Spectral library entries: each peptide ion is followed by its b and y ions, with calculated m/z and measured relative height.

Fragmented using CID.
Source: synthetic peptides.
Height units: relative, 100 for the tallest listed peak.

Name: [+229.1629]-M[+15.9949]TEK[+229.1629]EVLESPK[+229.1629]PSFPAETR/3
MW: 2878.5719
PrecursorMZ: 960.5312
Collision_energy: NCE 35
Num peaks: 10
679.885 33 y10^2
720.367 17 y6
723.401 100 y11^2
893.999 33 y14^2
904.452 33 y8
988.571 33 b11^2
1137.149 17 y16^2
1302.714 83 b17^2
1358.763 17 y10
1434.791 17 b8

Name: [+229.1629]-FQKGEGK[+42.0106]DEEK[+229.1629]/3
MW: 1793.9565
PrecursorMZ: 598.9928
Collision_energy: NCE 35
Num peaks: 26
317.200 4 b3^2
345.710 2 b4^2
375.198 4 y4^2
376.276 48 y1
377.239 7 b1
410.232 4 b5^2
438.742 2 b6^2
460.250 9 y5^2
488.761 12 y6^2
505.297 56 b2
523.795 26 b7^2
553.282 4 y7^2
581.309 53 b8^2
581.793 40 y8^2
633.392 19 b3
634.361 59 y3
645.830 19 b9^2
690.414 8 b4
710.351 19 b10^2
749.388 100 y4
819.456 37 b5
876.478 10 b6
919.493 7 y5
976.515 16 y6
1046.583 3 b7
1162.579 2 y8

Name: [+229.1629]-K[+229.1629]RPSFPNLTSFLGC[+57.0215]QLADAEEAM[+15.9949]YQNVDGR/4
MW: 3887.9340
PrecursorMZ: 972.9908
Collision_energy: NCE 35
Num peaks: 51
347.167 16 y3
446.236 6 y4
535.240 3 y9^2
560.279 30 y5
599.761 3 y10^2
664.283 2 y11^2
688.337 19 y6
699.935 5 b8^2
731.407 16 b15^3
750.459 3 b9^2
757.315 2 y13^2
769.101 24 b16^3
792.833 35 y14^2
793.975 8 b10^2
840.582 3 b3
849.375 2 y15^2
851.401 25 y7
867.509 5 b11^2
897.816 52 b20^3
913.405 5 y16^2
924.051 6 b12^2
927.614 2 b4
940.830 5 b21^3
952.562 17 b13^2
964.509 16 b22^3
993.420 2 y17^2
998.436 16 y8
1013.521 14 b23^3
1021.931 2 y18^2
1032.577 3 b14^2
1067.875 48 b24^3
1069.473 29 y9
1096.606 3 b15^2
1101.512 6 y29^3
1148.576 27 b26^3
1153.148 5 b16^2
1171.735 3 b6
1181.599 100 b27^3
1188.667 8 b17^2
1198.516 16 y10
1246.047 3 y22^2
1246.180 11 b18^2
1281.699 8 b19^2
1327.558 10 y11
1346.220 3 b20^2
1398.595 3 y12
1410.741 6 b21^2
1446.260 5 b22^2
1513.622 5 y13
1519.778 3 b23^2
1586.942 2 b10

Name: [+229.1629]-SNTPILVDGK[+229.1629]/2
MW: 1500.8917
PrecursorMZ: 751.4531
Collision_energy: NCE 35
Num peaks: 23
317.202 7 b1
376.276 12 y1
380.742 1 y5^2
431.245 16 b2
433.297 100 y2
437.284 2 y6^2
485.810 7 y7^2
532.293 30 b3
536.334 3 y8^2
548.324 20 y3
593.356 6 y9^2
629.346 11 b4
647.393 19 y4
742.430 100 b5
760.477 14 y5
855.514 21 b6
873.561 12 y6
954.582 36 b7
970.613 43 y7
1069.609 72 b8
1071.661 19 y8
1126.631 6 b9
1185.704 8 y9

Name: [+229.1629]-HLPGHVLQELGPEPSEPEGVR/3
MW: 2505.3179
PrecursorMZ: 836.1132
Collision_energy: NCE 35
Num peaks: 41
331.209 5 y3
367.229 5 b1
386.227 18 b5^2
435.719 18 y8^2
460.251 18 y4
480.313 18 b2
492.303 14 b7^2
548.767 9 y10^2
556.332 27 b8^2
557.304 23 y5
577.366 9 b3
620.854 100 b9^2
633.820 9 y12^2
634.387 9 b4
677.396 73 b10^2
686.347 9 y6
705.906 77 b11^2
754.433 14 b12^2
762.370 14 y14^2
771.446 27 b5
773.379 14 y7
818.954 41 b13^2
867.480 9 b14^2
868.447 9 y16^2
870.432 55 y8
910.996 9 b15^2
965.487 5 y18^2
975.518 27 b16^2
983.599 18 b7
999.474 5 y9
1014.013 9 y19^2
1070.555 5 y20^2
1088.565 5 b18^2
1096.527 64 y10
1111.657 9 b8
1117.076 9 b19^2
1153.548 59 y11
1166.610 23 b20^2
1266.632 14 y12
1395.675 5 y13
1410.806 5 b11

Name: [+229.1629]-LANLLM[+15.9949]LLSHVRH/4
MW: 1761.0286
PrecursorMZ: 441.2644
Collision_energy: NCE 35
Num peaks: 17
312.178 2 y2
318.172 2 y5^2
336.852 7 y8^3
343.254 2 b1
374.714 25 y6^2
411.246 4 y3
412.241 12 y10^3
414.291 5 b2
431.256 24 y7^2
473.934 2 y12^3
504.774 100 y8^2
528.334 26 b3
536.327 2 b12^3
561.316 55 y9^2
617.858 6 y10^2
641.418 32 b4
754.502 2 b5

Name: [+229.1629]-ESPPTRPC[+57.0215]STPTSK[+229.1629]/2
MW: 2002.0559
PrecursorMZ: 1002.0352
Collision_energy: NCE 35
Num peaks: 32
359.213 6 b1
376.276 2 y1
446.245 8 b2
463.308 5 y2
543.298 1 b3
564.355 2 y3
577.795 1 b8^2
631.840 2 y9^2
640.350 1 b4
661.408 16 y4
671.835 3 b10^2
682.364 2 y10^2
720.361 2 b11^2
730.890 1 y11^2
741.398 5 b5
762.456 4 y5
770.885 6 b12^2
779.416 40 y12^2
814.401 7 b13^2
822.932 100 y13^2
849.488 7 y6
897.499 7 b6
1106.571 20 y8
1154.583 2 b8
1241.615 2 b9
1262.672 2 y9
1342.662 9 b10
1460.773 2 y11
1540.763 7 b12
1557.826 19 y12
1627.795 7 b13
1644.858 5 y13